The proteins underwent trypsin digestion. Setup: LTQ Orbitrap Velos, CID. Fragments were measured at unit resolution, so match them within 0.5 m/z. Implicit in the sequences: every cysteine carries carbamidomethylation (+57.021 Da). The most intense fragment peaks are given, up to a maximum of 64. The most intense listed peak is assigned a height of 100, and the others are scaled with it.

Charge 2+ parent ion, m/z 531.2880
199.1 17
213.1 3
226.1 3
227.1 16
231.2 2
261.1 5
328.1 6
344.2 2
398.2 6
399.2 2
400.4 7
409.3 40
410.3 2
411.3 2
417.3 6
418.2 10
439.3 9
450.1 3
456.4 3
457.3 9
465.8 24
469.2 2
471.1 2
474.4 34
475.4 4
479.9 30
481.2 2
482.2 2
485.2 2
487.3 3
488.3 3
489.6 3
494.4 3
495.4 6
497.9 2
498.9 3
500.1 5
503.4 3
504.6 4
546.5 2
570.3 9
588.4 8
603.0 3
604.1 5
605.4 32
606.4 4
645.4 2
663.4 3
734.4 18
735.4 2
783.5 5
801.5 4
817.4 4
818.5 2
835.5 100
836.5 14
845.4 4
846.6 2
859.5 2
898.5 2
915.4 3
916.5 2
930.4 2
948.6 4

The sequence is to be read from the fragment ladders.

Precursor record: m/z 531.2880 | charge 2+ | neutral mass 1060.561 Da.

y ions, from the C-terminus, starting at water plus a proton (19.018):
y? 417.3: +398.3 = an open gap
y? 474.4: +57.1 = G
y? 605.4: +131.0 = M
y? 734.4: +129.0 = E
y? 835.5: +101.1 = T
y? 948.6: +113.1 = L/I
Step from the last y ion to MH+: 113.0 = L/I

Reading from the N-terminal end, the b series starts at a proton (1.007):
b2 227.1: +226.1 = a gap (could be E + P, or L/I + L/I, in either order)
b4 457.3: +230.2 = a gap (could be D + D, or E + T, or M + V, in either order)
b6 645.4: +188.1 = a gap (could be G + M, or S + T, in either order)
b? 801.5: +156.1 = a gap (could be R, or G + V, in either order)
b? 915.4: +113.9 = N
Subtracting water and the last b ion from MH+: 128.2 = K/Q

Sequence with mass gaps: LLTEMG<156.1>N(K/Q). L stands for leucine or isoleucine, which have the same mass.

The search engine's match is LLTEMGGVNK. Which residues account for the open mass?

156.1 Da is GV, whose residues add up to 156.090.
Total: 1060.559 Da calculated, 1060.561 Da from the precursor.

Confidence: firm, 99%
Ions assigned: 835.5 -> y8; 409.3 -> y8-H2O++; 474.4 -> y5; 605.4 -> y6; 465.8 -> y9-H2O++; 734.4 -> y7; 199.1 -> a2; 227.1 -> b2; 836.5 -> y8 iso1; 418.2 -> y8++; 439.3 -> b4-H2O; 570.3 -> b5-H2O; 457.3 -> b4; 417.3 -> y4; 783.5 -> b8-H2O; 606.4 -> y6 iso1; 948.6 -> y9; 475.4 -> y5 iso1; 817.4 -> y8-H2O; 801.5 -> b8; 915.4 -> b9; 930.4 -> y9-H2O; 916.5 -> b9 iso1; 898.5 -> b9-NH3; 735.4 -> y7 iso1; 645.4 -> b6